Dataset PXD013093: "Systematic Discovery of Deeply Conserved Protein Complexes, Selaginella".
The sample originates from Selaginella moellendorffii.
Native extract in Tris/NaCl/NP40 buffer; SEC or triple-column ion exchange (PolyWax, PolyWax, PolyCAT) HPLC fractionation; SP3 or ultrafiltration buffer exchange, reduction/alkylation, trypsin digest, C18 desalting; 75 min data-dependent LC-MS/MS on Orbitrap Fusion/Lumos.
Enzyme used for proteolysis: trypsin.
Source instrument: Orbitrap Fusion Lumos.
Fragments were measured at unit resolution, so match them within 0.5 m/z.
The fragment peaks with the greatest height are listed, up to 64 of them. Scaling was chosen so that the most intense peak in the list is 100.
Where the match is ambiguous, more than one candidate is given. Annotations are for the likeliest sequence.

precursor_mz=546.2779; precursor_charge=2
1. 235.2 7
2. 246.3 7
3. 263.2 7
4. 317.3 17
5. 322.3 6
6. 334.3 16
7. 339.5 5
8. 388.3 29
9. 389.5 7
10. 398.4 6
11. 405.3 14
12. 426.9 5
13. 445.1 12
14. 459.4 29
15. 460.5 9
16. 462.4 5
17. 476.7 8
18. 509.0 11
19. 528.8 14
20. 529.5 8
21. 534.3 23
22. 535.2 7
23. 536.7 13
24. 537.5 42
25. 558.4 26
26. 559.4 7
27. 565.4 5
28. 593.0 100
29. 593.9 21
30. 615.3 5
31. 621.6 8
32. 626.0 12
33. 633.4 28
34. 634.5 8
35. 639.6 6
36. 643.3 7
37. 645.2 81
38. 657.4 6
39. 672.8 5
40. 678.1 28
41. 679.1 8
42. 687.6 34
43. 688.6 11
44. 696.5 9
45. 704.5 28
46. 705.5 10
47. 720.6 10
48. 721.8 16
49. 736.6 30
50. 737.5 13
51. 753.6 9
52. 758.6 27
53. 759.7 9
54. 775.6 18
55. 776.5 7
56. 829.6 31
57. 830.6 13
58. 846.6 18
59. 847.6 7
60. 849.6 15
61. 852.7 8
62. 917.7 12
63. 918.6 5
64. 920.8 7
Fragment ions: 235.2: a2, 246.3: y2, 263.2: b2, 317.3: y3, 334.3: b3, 388.3: y4, 405.3: b4, 459.4: y5, 460.5: y5 13C, 534.3: b5, 535.2: b5 13C, 537.5: precursor-H2O(2+), 558.4: y6, 559.4: y6 13C, 633.4: b6, 634.5: b6 13C, 687.6: y7, 688.6: y7 13C, 704.5: b7, 705.5: b7 13C, 758.6: y8, 759.7: y8 13C, 775.6: b8, 776.5: b8 13C, 829.6: y9, 830.6: y9 13C, 846.6: b9, 847.6: b9 13C, 917.7: b10, 918.6: b10 13C
Peptide call: DFAAEVAAAAR, 99%
Modified residues: none; Formula: C47H74N14O16; Monoisotopic mass: 1090.5407 Da; Precursor error: +0.5 ppm; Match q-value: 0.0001; Neutral mass: 1090.541 Da